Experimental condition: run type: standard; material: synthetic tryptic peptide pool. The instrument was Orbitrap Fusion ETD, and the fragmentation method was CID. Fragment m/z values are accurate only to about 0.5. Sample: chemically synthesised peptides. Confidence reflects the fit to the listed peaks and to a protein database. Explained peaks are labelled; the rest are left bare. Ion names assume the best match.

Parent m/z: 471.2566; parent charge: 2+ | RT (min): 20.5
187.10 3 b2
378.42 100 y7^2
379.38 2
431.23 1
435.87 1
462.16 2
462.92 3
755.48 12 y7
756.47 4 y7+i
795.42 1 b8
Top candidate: ADPNLNAVK
Confidence in the match: 99%
PTMs: none | Calculated mass: 940.4978 Da | Neutral mass: 940.499 Da